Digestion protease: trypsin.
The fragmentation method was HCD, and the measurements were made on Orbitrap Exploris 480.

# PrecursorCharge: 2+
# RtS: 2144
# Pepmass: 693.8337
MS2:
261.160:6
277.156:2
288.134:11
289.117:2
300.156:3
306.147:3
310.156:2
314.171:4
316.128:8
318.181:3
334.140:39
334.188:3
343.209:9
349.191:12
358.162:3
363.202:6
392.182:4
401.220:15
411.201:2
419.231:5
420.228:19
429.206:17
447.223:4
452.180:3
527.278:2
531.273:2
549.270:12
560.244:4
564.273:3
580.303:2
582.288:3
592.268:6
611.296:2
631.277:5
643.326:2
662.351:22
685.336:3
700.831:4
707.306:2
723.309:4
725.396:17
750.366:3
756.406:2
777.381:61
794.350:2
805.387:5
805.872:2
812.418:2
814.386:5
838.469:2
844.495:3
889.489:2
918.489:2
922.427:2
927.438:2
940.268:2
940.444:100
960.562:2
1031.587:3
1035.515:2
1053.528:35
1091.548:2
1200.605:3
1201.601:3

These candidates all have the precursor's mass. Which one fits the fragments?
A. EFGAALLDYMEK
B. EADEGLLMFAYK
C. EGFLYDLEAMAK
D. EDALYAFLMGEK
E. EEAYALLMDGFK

EGFLYDLEAMAK, choice C.

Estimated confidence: near certain, 99%
Peak assignments: 940.44 = y8; 777.38 = y7; 334.14 = b3; 1053.53 = y9; 662.35 = y6; 420.23 = y4; 549.27 = y5; 349.19 = y3; 316.13 = b3-H2O; 261.16 = internal FL; 419.23 = a4; 392.18 = internal LYD; 447.22 = b4; 314.17 = internal LEA; 358.16 = internal DLE; 318.18 = internal GFL; 1201.60 = y10 13C; 1200.61 = y10; 306.15 = a3; 922.43 = y8-H2O; 1035.52 = y9-H2O; 707.31 = b6-H2O; 277.16 = internal LY
Apparently also in the isolation window: DIAEANAELLAQLPGIDPAR [z=3] - 300.16 = b3; 343.21 = y3; 725.40 = y7; 927.44 = b9